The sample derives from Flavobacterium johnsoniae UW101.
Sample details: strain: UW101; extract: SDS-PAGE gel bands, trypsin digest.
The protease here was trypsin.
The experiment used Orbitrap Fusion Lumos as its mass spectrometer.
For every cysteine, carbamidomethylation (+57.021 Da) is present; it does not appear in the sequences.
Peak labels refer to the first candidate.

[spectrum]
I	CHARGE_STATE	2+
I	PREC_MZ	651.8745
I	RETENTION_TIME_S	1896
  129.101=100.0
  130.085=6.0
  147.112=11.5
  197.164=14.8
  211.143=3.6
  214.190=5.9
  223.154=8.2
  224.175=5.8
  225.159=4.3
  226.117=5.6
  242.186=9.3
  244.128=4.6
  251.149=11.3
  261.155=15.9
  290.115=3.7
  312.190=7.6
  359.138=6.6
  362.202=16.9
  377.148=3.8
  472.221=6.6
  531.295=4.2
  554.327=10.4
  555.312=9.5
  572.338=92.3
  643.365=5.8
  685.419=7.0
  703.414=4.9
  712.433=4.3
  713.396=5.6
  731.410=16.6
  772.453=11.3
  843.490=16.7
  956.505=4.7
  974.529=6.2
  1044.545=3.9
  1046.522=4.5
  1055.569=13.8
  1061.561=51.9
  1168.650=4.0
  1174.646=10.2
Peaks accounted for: 129.10 [y1-H2O], 130.09 [y1-NH3], 147.11 [y1], 211.14 [IP internal], 214.19 [a2], 224.18 [b2-H2O], 225.16 [b2-NH3], 242.19 [b2], 244.13 [y2-NH3], 261.16 [y2], 290.12 [SMA internal], 312.19 [b3-NH3], 362.20 [y3], 377.15 [SMAS internal], 531.30 [b5], 554.33 [y5-H2O], 555.31 [y5-NH3], 572.34 [y5], 643.37 [p-NH3++], 685.42 [y6], 703.41 [a7], 713.40 [b7-H2O], 731.41 [b7], 772.45 [y7], 843.49 [y8], 974.53 [y9], 1044.55 [y10-NH3], 1061.56 [y10], 1174.65 [y11]
Call: KISMASIPLTNK
Reliability: secure
Close rivals: none close
Modifications: none
Formula: C57H103N15O17S
Mass error: -2.5 ppm
Protein match: NADH dehydrogenase subunit G (nuoG, A5FKK1)
Protein positions: 328-339
Taxon: Flavobacterium johnsoniae
Residues the ladder does not order: P8-L9